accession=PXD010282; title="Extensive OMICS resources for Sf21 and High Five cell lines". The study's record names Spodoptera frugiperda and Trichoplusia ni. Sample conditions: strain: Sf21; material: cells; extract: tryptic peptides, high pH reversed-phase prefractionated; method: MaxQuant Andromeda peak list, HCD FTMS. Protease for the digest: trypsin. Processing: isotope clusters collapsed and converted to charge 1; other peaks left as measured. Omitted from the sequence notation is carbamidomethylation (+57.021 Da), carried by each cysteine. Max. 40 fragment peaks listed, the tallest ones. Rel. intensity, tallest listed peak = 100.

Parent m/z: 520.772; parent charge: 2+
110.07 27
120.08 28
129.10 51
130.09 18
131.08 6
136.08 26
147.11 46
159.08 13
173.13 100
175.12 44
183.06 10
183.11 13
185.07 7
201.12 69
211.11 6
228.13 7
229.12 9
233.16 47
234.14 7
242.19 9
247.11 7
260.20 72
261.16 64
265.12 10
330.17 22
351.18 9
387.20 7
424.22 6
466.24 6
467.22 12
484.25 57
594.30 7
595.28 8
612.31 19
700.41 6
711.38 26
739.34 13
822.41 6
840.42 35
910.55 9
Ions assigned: 175.12 -> y1 +R; 387.20 -> y3 +PD; 484.25 -> y4 +P; 612.31 -> y5 +Q; 711.38 -> y6 +V; 840.42 -> y7 +E; 201.12 -> b2 +SL; 330.17 -> b3 +E; 466.24 -> y4-18; 467.22 -> y4-17; 594.30 -> y5-18; 595.28 -> y5-17; 822.41 -> y7-18; 183.11 -> b2-18; 173.13 -> a2; 211.11 -> int. EV-18; 228.13 -> int. VQ; 229.12 -> int. EV
Proposed peptide: SLEVQPPDR (99%)
Chemical formula: C44H73N13O16; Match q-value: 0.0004